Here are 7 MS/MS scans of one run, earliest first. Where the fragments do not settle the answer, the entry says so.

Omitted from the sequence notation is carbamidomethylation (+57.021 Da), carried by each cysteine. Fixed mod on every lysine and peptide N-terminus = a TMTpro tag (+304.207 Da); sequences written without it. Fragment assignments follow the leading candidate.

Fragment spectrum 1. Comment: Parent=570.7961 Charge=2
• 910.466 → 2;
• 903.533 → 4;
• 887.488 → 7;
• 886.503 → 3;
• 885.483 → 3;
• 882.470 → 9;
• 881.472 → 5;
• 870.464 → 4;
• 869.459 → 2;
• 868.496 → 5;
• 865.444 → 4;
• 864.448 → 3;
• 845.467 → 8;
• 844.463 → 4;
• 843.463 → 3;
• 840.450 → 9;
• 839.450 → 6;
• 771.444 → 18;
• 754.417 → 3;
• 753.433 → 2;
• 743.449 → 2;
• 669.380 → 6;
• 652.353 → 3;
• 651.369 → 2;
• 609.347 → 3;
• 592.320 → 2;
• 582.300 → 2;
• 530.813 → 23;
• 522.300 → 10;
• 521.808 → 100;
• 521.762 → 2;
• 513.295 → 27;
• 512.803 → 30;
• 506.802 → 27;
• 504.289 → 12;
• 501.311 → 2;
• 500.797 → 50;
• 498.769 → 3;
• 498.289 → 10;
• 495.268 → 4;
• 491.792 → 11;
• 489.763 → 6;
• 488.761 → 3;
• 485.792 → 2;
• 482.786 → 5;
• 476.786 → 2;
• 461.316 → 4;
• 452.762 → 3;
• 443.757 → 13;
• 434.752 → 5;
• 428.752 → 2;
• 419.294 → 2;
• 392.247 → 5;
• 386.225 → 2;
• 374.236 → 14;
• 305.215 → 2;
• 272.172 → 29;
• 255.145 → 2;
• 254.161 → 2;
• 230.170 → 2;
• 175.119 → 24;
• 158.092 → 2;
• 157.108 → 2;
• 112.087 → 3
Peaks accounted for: 175.119: y1, 272.172: y2, 461.316: b1, 157.108: y1-H2O, 158.092: y1-NH3, 254.161: y2-H2O, 255.145: y2-NH3, 582.300: y6-H3PO4, 501.311: b2-NH3, 771.444: b5-H3PO4, 386.225: b5-H3PO4++, 868.496: b6-H3PO4, 434.752: b6-H3PO4++, 521.808: prec-H3PO4++, 112.087: immonium R-NH3, 305.215: tag ion
Leading candidate: RGPSS[Phospho]PR (strong, 90%)
Observed mass: 1139.578 Da; Stretches of unproven order: G2-S5

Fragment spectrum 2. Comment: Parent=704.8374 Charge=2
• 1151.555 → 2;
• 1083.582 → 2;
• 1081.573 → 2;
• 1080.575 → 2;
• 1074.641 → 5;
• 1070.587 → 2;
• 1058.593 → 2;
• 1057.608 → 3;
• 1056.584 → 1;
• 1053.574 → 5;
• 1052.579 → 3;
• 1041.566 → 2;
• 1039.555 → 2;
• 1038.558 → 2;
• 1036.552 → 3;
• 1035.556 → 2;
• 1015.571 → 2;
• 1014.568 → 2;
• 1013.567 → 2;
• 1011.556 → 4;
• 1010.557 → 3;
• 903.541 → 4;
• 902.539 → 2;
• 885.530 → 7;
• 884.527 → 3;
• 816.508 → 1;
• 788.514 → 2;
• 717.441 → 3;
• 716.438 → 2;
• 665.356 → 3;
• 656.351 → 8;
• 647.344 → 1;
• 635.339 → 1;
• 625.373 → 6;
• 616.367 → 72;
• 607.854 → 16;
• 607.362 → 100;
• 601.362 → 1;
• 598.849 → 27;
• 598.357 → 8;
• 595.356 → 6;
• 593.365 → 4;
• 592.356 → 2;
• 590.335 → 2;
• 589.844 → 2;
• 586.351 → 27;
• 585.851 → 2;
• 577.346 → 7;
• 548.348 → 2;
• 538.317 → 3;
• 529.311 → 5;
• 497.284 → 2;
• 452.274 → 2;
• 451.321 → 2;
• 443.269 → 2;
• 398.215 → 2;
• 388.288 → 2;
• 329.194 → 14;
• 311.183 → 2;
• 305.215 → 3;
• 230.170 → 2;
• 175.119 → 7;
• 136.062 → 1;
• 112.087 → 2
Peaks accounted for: 175.119: y1, 329.194: y3, 548.348: b2, 311.183: y3-H2O, 398.215: y4-H3PO4, 497.284: y5-H3PO4, 716.438: b4-H3PO4, 112.087: immonium R-NH3, 305.215: tag ion
Leading candidate: SRVS[Phospho]VS[Phospho]PGR (moderate, 75%) or S[Phospho]RVSVS[Phospho]PGR (very weak, 15%)
The fragments leave the site open.
Observed mass: 1407.660 Da

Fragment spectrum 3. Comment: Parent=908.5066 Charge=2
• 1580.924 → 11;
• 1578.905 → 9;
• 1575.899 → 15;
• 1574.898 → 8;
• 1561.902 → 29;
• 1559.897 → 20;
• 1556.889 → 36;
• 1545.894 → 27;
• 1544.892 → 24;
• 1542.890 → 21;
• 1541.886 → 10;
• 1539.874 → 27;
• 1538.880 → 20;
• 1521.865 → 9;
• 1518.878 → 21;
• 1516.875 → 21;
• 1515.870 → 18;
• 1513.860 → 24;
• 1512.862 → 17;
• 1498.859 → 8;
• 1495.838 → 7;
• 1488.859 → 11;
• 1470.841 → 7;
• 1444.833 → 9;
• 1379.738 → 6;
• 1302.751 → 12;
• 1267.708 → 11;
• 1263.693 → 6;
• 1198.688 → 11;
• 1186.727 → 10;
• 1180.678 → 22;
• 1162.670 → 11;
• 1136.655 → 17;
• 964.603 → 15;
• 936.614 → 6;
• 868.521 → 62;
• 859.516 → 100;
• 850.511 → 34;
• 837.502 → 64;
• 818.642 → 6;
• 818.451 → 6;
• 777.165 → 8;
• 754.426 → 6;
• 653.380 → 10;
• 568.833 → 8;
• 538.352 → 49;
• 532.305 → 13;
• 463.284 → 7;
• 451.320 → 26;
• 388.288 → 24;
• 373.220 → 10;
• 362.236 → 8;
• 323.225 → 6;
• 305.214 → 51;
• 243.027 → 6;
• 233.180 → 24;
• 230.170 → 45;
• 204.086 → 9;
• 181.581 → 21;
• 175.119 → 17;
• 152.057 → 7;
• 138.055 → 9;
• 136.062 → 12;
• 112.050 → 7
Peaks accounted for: 451.320: y1, 538.352: y2, 653.380: y3, 754.426: y4, 1186.727: y5, 362.236: b1, 463.284: b2, 532.305: b3-H3PO4, 964.603: b4-H3PO4, 1180.678: b6-H3PO4, 1267.708: b7-H3PO4, 859.516: prec-H3PO4++, 305.214: tag ion
Leading candidate: GTS[Phospho]KTDSK (very strong, 98%)
Observed mass: 1814.999 Da; Stretches of unproven order: none

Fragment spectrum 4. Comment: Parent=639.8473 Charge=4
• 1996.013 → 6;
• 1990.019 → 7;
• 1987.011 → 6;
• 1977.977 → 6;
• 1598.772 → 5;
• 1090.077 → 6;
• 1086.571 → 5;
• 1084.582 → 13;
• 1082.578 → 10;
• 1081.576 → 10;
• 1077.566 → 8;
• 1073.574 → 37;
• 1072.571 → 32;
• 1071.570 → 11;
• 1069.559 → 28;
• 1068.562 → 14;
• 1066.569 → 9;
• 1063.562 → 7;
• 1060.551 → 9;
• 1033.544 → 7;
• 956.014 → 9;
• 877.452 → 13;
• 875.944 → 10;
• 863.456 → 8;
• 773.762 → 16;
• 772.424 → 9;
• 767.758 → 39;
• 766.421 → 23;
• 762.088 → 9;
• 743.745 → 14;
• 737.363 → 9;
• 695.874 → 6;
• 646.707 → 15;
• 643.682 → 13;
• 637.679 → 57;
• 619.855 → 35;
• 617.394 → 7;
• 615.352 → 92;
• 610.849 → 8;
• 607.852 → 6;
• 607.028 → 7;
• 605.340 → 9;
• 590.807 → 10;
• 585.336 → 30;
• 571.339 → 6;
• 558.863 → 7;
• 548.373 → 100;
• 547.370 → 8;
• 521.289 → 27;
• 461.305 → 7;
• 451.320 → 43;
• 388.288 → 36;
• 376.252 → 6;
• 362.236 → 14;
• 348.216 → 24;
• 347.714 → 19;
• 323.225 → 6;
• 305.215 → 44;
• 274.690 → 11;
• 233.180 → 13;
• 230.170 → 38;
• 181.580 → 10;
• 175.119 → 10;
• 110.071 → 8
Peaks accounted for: 451.320: y1, 548.373: y2, 274.690: y2++, 521.289: b2, 737.363: b4, 585.336: b5++, 617.394: y3-H3PO4, 956.014: b12-H3PO4++, 615.352: prec-H3PO4++++, 305.215: tag ion
Leading candidate: TDSEKPFRGSQS[Phospho]PK (moderate, 80%) or TDSEKPFRGS[Phospho]QSPK (very weak, 10%)
The fragments leave the site open.
Observed mass: 2555.360 Da

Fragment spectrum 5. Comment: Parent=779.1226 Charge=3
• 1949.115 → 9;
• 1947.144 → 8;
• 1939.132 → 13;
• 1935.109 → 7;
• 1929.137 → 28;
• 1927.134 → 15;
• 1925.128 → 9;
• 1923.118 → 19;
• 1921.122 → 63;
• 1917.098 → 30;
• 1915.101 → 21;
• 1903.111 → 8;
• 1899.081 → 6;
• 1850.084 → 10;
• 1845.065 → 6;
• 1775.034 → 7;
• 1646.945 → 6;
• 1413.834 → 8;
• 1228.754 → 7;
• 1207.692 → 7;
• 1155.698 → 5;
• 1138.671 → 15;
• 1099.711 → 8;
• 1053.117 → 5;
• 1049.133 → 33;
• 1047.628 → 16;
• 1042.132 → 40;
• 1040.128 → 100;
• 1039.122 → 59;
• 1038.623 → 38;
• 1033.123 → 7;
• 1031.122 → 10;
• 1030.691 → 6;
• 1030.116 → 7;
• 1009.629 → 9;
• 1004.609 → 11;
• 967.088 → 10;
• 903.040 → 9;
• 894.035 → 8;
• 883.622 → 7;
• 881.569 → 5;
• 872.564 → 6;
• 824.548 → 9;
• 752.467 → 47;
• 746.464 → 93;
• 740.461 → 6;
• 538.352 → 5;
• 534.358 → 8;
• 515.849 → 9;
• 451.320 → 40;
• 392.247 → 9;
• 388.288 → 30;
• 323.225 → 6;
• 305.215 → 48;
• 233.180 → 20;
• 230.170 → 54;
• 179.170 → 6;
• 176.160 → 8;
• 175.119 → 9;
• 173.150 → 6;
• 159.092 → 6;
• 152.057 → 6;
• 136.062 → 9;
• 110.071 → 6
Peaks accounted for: 451.320: y1, 883.622: y2, 1030.691: y3, 515.849: y3++, 392.247: b1, 824.548: b2, 881.569: b3, 1009.629: b4, 1138.671: b5, 1099.711: y4-H3PO4, 1228.754: y5-H3PO4, 1413.834: y7-H3PO4, 1207.692: b6-H3PO4, 894.035: b8-H3PO4++, 746.464: prec-H3PO4+++, 305.215: tag ion
Leading candidate: SKGQES[Phospho]FKK (very strong, 99%)
Observed mass: 2334.346 Da; Stretches of unproven order: none

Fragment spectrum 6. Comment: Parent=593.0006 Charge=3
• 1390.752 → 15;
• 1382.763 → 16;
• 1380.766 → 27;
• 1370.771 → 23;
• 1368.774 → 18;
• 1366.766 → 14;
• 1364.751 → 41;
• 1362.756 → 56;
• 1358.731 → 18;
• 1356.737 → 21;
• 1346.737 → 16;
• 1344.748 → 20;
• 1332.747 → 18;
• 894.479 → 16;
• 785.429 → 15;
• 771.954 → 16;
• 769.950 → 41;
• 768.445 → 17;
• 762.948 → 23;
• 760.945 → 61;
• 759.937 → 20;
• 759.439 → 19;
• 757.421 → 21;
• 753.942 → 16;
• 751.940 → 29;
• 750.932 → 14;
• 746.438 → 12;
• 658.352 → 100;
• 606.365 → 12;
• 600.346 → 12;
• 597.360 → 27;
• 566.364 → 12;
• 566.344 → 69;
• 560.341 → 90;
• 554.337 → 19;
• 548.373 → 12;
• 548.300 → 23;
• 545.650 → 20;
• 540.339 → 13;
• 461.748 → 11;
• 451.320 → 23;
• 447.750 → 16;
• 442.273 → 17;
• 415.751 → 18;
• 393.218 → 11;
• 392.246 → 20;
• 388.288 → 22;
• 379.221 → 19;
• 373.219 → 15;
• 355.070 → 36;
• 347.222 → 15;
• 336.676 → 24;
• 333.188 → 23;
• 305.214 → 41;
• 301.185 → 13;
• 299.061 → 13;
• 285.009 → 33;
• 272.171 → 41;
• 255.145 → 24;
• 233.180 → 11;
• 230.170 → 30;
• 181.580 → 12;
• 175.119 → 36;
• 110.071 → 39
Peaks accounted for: 175.119: y1, 272.171: y2, 373.219: y3, 600.346: y5, 566.364: y7++, 392.246: b1, 255.145: y2-NH3, 548.300: b3-H3PO4, 540.339: b5-H3PO4++, 597.360: b6-H3PO4++, 560.341: prec-H3PO4+++, 305.214: tag ion
Leading candidate: SS[Phospho]SVKNITPR (weak, 60%) or SSS[Phospho]VKNITPR (very weak, 35%)
The fragments leave the site open.
Observed mass: 1775.980 Da

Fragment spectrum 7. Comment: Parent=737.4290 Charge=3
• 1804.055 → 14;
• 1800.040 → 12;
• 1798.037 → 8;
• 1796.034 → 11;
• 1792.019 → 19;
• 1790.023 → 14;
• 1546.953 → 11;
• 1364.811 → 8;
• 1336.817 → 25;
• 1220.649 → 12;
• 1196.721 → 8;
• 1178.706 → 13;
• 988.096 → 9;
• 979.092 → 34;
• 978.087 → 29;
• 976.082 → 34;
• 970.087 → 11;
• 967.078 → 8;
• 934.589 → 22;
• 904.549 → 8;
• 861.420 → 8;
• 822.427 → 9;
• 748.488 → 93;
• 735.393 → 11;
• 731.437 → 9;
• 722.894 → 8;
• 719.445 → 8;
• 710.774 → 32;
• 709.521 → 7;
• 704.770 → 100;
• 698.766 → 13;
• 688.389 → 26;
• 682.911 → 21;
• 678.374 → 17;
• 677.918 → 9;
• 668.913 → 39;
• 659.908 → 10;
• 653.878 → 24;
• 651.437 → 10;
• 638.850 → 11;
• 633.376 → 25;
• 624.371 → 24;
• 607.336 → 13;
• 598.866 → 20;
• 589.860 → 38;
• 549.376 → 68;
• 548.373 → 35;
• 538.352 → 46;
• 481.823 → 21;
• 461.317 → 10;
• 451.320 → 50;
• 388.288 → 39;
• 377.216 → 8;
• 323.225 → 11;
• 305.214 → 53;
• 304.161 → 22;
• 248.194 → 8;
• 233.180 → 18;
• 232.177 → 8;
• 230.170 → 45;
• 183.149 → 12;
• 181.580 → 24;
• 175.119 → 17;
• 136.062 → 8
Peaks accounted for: 451.320: y1, 538.352: y2, 651.437: y3, 748.488: y4, 934.589: y6, 461.317: b1, 638.850: b5++, 481.823: b3-H3PO4++, 1178.706: b5-H3PO4, 589.860: b5-H3PO4++, 633.376: b6-H3PO4++, 1364.811: b7-H3PO4, 682.911: b7-H3PO4++, 722.894: b7-H2O++, 704.770: prec-H3PO4+++, 305.214: tag ion
Leading candidate: RKS[Phospho]TDSVPISK (very strong, 98%)
Observed mass: 2209.265 Da; Stretches of unproven order: K2-D5, S6-V7

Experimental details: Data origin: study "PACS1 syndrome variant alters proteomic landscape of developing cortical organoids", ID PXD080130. The sample was obtained from Homo sapiens. Sample conditions: material: cortical organoids. Proteolytic enzyme: trypsin. Recorded with HCD fragmentation (instrument: Orbitrap Fusion Lumos).